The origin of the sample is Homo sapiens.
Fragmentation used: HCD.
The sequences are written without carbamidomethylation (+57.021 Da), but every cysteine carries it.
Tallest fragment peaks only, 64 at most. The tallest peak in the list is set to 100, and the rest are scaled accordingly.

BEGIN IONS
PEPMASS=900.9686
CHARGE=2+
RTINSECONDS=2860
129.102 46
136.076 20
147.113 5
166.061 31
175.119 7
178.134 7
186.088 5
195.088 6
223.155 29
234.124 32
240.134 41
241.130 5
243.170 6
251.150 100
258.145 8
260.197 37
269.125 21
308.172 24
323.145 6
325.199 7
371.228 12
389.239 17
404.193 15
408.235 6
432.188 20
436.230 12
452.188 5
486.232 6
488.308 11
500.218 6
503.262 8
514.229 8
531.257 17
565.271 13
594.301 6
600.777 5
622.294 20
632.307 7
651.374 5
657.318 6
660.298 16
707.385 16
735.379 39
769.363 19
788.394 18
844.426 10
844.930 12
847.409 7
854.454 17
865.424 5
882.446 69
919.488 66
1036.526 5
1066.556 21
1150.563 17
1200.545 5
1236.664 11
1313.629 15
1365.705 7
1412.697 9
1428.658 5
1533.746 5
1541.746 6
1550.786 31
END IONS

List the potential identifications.
LHGQEGLFPGNYVEKI
Confidence: 0.99
Close rivals: nothing close

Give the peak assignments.
ion	m/z
y2	260.197
y3	389.239
y4	488.308
y5	651.374
y8	919.488
y9	1066.556
y11	1236.664
y12	1365.705
y14	1550.786
y15++	844.426
b2	251.150
b3	308.172
b4	436.230
b5	565.271
b6	622.294
b7	735.379
b8	882.446
b10	1036.526
b11	1150.563
b12	1313.629
b12++	657.318
b13	1412.697
b14	1541.746
y2-NH3	243.170
y3-H2O	371.228
y14-NH3	1533.746
b8-NH3	865.424
a2	223.155
a4	408.235
a6	594.301
a7	707.385
a8	854.454
GQ internal	186.088
HG internal	195.088
EK-H2O internal	240.134
EK internal	258.145
PGN internal	269.125
HGQ internal	323.145
PGNY internal	432.188
HGQE internal	452.188
PGNYV internal	531.257
PGNYVE internal	660.298
imm(Y)	136.076
y15++ 13C	844.930

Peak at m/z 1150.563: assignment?
The ion at m/z 1150.563 is b11, corresponding to the first 11 residues (LHGQEGLFPGN), charge 1+.

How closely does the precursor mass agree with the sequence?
+1.1 ppm, based on a calculated m/z of 900.9676.

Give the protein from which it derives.
Unconventional myosin-If (MYO1F, O00160), residues 1083 to 1098.

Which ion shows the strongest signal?
The ion at m/z 251.150 is b2, corresponding to the first 2 residues (LH), charge 1+.